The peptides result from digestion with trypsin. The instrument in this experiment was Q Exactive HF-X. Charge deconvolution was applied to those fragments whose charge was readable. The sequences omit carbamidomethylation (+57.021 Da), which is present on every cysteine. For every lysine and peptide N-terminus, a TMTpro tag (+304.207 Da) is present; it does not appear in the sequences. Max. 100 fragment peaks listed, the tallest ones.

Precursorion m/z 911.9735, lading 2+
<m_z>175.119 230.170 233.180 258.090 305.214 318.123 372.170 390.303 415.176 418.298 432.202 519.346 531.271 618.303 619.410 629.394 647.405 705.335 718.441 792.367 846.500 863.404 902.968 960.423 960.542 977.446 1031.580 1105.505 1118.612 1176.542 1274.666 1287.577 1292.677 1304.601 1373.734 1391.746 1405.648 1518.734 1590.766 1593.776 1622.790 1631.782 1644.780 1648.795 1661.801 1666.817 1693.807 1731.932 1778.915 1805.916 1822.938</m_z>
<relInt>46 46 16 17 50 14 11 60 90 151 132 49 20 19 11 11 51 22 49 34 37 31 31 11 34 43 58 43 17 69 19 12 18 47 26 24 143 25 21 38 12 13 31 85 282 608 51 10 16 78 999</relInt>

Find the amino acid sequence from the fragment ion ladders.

Precursor m/z 911.9735 at 2+ works out to 1821.932 Da neutral mass.

Series: y; read from: C-terminus; start: water plus a proton (19.018):
y1 175.119: +156.101 = R
y3 432.202: +257.083 = a gap (could be C(+57.02) + P, or E + Q, in either order)
y4 531.271: +99.069 = V
y5 618.303: +87.032 = S
y6 705.335: +87.032 = S
y7 792.367: +87.032 = S
y8 863.404: +71.037 = A
y9 977.446: +114.042 = N
y10 1105.505: +128.059 = Q
y11 1176.542: +71.037 = A
y12 1304.601: +128.059 = Q
y13 1405.648: +101.047 = T
Last y ion to MH+: 417.29 = L/I with the terminal +304.21

In the b series, reading runs from the N-terminus and begins at a proton (1.007):
b1 418.298: +417.291 = L/I with the terminal +304.21
b2 519.346: +101.048 = T
b3 647.405: +128.059 = Q
b4 718.441: +71.036 = A
b5 846.500: +128.059 = Q
b6 960.542: +114.042 = N
b7 1031.580: +71.038 = A
b8 1118.612: +87.032 = S
b10 1292.677: +174.065 = perhaps S + S
b11 1391.746: +99.069 = V
Remaining mass between the last b ion and MH+ - H2O: 413.18 = a gap that this step does not resolve

Putting the steps together: LTQAQNASSSV[257.083]R. This is not a full sequence. Leu and Ile weigh the same, so both are written L.

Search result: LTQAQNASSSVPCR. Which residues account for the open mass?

- PC[Carbamidomethyl]: calculated 257.083, observed 257.083
Whole peptide: calculated 1821.933 Da, measured 1821.932.

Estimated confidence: firm
Explained peaks: 175.119 (y1), 432.202 (y3), 531.271 (y4), 618.303 (y5), 705.335 (y6), 792.367 (y7), 863.404 (y8), 977.446 (y9), 1105.505 (y10), 1176.542 (y11), 1304.601 (y12), 1405.648 (y13), 418.298 (b1), 519.346 (b2), 647.405 (b3), 718.441 (b4), 846.500 (b5), 960.542 (b6), 1031.580 (b7), 1118.612 (b8), 1292.677 (b10), 1391.746 (b11), 318.123 (y2-NH3), 415.176 (y3-NH3), 960.423 (y9-NH3), 1287.577 (y12-NH3), 629.394 (b3-H2O), 1274.666 (b10-H2O), 1373.734 (b11-H2O), 390.303 (a1), 619.410 (a3), 902.968 (prec-H2O++), 1822.938 (prec), 305.214 (intact tag)